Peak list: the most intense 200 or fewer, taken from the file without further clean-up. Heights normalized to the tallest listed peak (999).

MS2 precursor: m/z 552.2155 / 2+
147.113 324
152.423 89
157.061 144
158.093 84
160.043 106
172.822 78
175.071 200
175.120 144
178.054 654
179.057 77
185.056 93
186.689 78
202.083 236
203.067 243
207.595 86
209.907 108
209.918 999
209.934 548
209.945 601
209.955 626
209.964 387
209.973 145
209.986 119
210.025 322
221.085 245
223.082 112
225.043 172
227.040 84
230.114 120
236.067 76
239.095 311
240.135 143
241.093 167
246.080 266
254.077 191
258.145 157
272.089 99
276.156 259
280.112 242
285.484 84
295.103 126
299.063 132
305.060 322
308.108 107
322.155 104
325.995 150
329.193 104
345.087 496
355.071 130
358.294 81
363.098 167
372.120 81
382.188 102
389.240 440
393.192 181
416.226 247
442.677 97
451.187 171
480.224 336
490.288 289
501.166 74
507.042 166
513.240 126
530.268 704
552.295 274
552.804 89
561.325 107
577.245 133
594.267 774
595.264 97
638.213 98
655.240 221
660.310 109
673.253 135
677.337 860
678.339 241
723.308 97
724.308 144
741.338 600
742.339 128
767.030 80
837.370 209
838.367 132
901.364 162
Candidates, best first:
- DSC[Carbamidomethyl]FNSAM[Oxidation]R: near certain
Modifications: carbamidomethylation on C3 and oxidation on M8; Molecular formula: C42H66N14O17S2; Error: -0.7 ppm; Explained intensity: 36%; Order taken from the database: D1-S2
Marked peaks: {"175.120": "y1", "322.155": "y2", "393.192": "y3", "480.224": "y4", "594.267": "y5", "741.338": "y6", "901.364": "y7", "451.187": "y7²⁺", "203.067": "b2", "363.098": "b3", "158.093": "y1-NH3", "329.193": "y3-CH4SO", "416.226": "y4-CH4SO", "530.268": "y5-CH4SO", "577.245": "y5-NH3", "677.337": "y6-CH4SO", "724.308": "y6-NH3", "837.370": "y7-CH4SO", "442.677": "y7-NH3²⁺", "185.056": "b2-H2O", "345.087": "b3-H2O", "175.071": "a2", "678.339": "y6-CH4SO 13C", "742.339": "y6 13C", "838.367": "y7-CH4SO 13C"}

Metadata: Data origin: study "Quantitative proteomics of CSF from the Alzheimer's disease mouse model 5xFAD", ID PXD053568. The sample was sourced from Mus musculus. Sample details: material: cerebrospinal fluid. Digested with trypsin. Peptides were fragmented with HCD and the spectra were recorded on Q Exactive HF.